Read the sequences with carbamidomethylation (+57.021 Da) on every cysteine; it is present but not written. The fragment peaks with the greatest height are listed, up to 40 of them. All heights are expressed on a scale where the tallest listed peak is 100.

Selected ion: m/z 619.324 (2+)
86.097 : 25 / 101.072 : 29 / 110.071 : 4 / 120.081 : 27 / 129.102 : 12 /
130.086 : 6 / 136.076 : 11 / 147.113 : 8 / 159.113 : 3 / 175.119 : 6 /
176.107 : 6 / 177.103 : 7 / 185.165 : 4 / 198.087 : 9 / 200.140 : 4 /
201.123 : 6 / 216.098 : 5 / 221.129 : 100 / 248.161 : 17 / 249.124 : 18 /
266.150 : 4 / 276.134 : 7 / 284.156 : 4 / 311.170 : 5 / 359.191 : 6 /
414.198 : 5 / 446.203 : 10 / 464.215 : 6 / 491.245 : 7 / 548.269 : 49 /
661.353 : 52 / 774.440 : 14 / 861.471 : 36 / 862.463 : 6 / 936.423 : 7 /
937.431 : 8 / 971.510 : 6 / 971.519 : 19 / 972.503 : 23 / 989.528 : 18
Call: TFQSIIGNETK
Estimated probability: 0.99
Molecular formula: C54H88N14O19
Calculated mass: 1236.6350 Da
Matched intensity: 86%
Bond coverage: 8 of 10
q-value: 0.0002
Source protein: Tryptophan synthase (SMACR_08139, A0A8S8ZDN7)
Species: Sordaria macrospora
Neutral mass: 1236.633 Da
Order taken from the database: T1-F2, N8-E9
Interpreted peaks:
86.097 : 25 (immonium L/I) / 101.072 : 29 (immonium Q) / 110.071 : 4 (?) / 120.081 : 27 (immonium F) / 129.102 : 12 (y1-H2O) /
130.086 : 6 (y1-NH3) / 136.076 : 11 (?) / 147.113 : 8 (y1) / 159.113 : 3 (?) / 175.119 : 6 (?) /
176.107 : 6 (?) / 177.103 : 7 (?) / 185.165 : 4 (?) / 198.087 : 9 (int(QS-H2O)) / 200.140 : 4 (?) /
201.123 : 6 (int(SI)) / 216.098 : 5 (int(QS)) / 221.129 : 100 (a2) / 248.161 : 17 (y2) / 249.124 : 18 (b2) /
266.150 : 4 (?) / 276.134 : 7 (int(FQ)) / 284.156 : 4 (?) / 311.170 : 5 (?) / 359.191 : 6 (y3-H2O) /
414.198 : 5 (int(IGNE)) / 446.203 : 10 (b4-H2O) / 464.215 : 6 (b4) / 491.245 : 7 (y4) / 548.269 : 49 (y5) /
661.353 : 52 (y6) / 774.440 : 14 (y7) / 861.471 : 36 (y8) / 862.463 : 6 (?) / 936.423 : 7 (?) /
937.431 : 8 (?) / 971.510 : 6 (?) / 971.519 : 19 (y9-H2O) / 972.503 : 23 (y9-NH3) / 989.528 : 18 (y9)

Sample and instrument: Species of origin: Sordaria macrospora. Proteins were cut into peptides with trypsin. Mass spectrometer: Q Exactive HF. Peaks come from MaxQuant's processed lists, in which most multiply charged fragments are given as 1+.